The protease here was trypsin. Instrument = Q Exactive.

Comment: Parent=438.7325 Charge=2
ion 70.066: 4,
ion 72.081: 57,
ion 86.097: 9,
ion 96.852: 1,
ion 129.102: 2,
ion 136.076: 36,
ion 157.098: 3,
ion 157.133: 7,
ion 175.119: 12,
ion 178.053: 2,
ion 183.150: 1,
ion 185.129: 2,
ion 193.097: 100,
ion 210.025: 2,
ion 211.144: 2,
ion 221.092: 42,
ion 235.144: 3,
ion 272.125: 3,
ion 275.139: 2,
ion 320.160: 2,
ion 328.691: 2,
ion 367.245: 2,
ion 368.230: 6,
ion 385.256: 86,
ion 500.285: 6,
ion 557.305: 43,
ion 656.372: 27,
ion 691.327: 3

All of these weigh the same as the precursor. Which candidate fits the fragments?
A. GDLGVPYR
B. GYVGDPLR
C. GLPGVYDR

Answer: B

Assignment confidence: 0.99
Peak labels:
193.097: a2+
385.256: y3+
72.081: immonium V
557.305: y5+
221.092: b2+
136.076: immonium Y
656.372: y6+
175.119: y1+
86.097: immonium L/I
500.285: y4+
368.230: y3-NH3+
70.066: immonium P
157.098: int. VG
272.125: int. VGD
320.160: b3+
367.245: y3-H2O+
129.102: int. VG-CO
211.144: int. PL
328.691: y6++
183.150: int. PL-CO